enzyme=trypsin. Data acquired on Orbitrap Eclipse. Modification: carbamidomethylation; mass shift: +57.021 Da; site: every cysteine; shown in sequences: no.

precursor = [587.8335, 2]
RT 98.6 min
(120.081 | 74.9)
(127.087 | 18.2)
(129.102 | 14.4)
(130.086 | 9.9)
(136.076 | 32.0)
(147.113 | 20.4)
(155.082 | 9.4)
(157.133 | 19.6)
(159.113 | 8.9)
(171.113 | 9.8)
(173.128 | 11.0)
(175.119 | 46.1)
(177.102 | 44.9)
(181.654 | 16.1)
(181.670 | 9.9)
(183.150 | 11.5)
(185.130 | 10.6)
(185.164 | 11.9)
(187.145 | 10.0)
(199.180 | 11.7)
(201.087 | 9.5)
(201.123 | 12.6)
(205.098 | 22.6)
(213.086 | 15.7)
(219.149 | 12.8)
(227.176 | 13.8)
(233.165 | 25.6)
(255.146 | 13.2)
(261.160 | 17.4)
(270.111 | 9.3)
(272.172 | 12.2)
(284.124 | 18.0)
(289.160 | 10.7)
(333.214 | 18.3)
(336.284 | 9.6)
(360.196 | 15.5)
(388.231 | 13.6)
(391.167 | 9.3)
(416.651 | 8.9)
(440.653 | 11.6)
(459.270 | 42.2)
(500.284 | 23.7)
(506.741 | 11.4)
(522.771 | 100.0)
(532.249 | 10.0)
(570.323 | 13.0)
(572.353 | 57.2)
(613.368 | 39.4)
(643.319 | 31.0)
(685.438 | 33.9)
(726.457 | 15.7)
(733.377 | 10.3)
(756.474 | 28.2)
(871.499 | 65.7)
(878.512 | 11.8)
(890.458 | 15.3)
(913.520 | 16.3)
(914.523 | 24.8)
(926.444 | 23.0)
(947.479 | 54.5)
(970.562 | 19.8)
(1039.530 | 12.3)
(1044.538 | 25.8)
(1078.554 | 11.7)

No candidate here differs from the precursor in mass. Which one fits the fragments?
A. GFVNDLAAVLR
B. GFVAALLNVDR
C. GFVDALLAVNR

Final answer: C, GFVDALLAVNR. b and y ions matched in the spectrum: 4 for A, 4 for B and 10 for C.

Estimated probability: 0.99
Fragment assignments:
- Imm-F, 120.081
- y1, 175.119
- a2, 177.102
- b2, 205.098
- y2, 289.160
- y3, 388.231
- y4, 459.270
- y5, 572.353
- y6, 685.438
- y7, 756.474
- y8, 871.499
- y9, 970.562